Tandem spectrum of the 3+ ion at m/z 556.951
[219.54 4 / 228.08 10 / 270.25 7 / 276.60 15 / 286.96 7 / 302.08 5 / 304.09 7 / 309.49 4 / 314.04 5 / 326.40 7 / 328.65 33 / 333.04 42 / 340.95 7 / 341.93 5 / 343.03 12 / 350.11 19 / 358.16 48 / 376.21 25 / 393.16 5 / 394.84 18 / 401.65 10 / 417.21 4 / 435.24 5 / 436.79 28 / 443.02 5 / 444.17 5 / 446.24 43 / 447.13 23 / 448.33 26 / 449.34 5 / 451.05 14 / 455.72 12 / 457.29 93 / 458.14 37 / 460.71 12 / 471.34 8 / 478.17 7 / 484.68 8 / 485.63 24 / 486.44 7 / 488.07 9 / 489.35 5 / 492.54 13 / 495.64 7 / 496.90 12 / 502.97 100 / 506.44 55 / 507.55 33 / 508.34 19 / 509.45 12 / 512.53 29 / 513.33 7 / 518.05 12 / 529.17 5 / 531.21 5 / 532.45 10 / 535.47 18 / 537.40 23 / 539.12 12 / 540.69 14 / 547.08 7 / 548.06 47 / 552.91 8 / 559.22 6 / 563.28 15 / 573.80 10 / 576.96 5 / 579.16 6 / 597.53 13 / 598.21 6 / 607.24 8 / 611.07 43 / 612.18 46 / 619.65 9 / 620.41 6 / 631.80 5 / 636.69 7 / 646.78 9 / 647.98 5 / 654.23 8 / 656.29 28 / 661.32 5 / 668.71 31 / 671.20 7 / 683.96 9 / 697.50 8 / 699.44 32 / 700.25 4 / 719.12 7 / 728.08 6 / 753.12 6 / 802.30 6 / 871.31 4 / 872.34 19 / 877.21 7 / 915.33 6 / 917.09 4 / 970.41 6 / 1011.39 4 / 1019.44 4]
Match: [+229.1629]-QPPM[+15.9949]FS[+79.9663]PLISAR
Certainty: 99%
Calculated mass: 1667.8309 Da; Bond coverage: 5 of 11; Source protein: Intersectin-2 (ITSN2, Q9NZM3); Location: 105-116; Organism: Homo sapiens; Residues the ladder does not order: P2-M4, F5-S6, P7-L8, S10-R12
Annotated peaks: 228.08 [y2-H2O or b2^2+] | 328.65 [y6^2+] | 333.04 [y3] | 358.16 [b1] | 436.79 [y8-H3PO4^2+] | 446.24 [y4] | 485.63 [y8^2+] | 563.28 [b8-H3PO4^2+] | 612.18 [b8^2+] | 656.29 [y6 or y11^2+] | 668.71 [b9^2+] | 699.44 [b4] | 700.25 [b4 isotope] | 915.33 [b6-H3PO4] | 970.41 [y8] | 1019.44 [y9-H3PO4]

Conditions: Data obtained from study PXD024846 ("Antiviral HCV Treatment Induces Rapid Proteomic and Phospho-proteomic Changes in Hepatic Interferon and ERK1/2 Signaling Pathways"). Source organism: Homo sapiens. Experimental condition: material: liver biopsy; clinical group: chronic hepatitis C virus infection; treatment: before and after direct-acting antiviral therapy mixed in TMT plex. Instrument for these spectra: Orbitrap Fusion. Low-resolution MS/MS; allow 0.5 m/z on fragment masses.